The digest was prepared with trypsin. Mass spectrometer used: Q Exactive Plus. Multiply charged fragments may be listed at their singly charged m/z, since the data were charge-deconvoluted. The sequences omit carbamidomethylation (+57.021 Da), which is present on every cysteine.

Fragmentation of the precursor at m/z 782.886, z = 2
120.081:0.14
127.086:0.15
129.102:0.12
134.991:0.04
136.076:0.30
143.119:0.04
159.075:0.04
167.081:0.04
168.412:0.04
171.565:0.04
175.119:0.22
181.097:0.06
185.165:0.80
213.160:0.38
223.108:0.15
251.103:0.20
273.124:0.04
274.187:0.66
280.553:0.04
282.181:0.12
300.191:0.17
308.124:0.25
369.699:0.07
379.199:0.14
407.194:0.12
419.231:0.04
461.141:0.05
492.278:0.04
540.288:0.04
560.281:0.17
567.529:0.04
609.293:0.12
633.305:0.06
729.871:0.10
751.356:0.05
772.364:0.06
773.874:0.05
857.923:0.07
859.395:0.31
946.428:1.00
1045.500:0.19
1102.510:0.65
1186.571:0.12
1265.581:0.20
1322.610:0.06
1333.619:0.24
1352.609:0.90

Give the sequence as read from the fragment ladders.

Converting the precursor at m/z 782.886 (2+) to neutral mass gives 1563.757 Da.

Take water plus a proton (19.018) as the start and read the y series from the C-terminus:
y1 175.119: +156.101 = R
y2 274.187: +99.068 = V
y ion 609.293: +335.106 = a gap, not read here
y ion 772.364: +163.071 = Y
y ion 859.395: +87.031 = S
y ion 946.428: +87.033 = S
y ion 1045.500: +99.072 = V
y ion 1102.510: +57.010 = G
y ion 1265.581: +163.071 = Y
y ion 1352.609: +87.028 = S
Delta (MH+ - last y): 212.16 = possibly L/I + V

b ions in order from the N-terminus, measured from a proton (1.007):
b2 213.160: +212.153 = possibly L/I + V
b3 300.191: +87.031 = S

Result: <212.153>SYGVSSY<335.106>VR, incomplete where a mass is shown.

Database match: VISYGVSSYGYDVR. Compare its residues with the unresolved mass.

The gap of 212.153 is VI, calculated 212.152.
The gap of 335.106 is GYD, calculated 335.112.
Total: 1563.757 Da calculated, 1563.757 Da from the precursor.

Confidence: 99%
Ions assigned: [(175.119, "y1"), (274.187, "y2"), (609.293, "y5"), (772.364, "y6"), (859.395, "y7"), (946.428, "y8"), (1045.500, "y9"), (1102.510, "y10"), (1265.581, "y11"), (1352.609, "y12"), (213.160, "b2"), (300.191, "b3"), (282.181, "b3-H2O"), (185.165, "a2"), (773.874, "prec-H2O²⁺"), (223.108, "int SY-CO"), (251.103, "int SY"), (308.124, "int SYG"), (407.194, "int SYGV"), (136.076, "immonium Y")]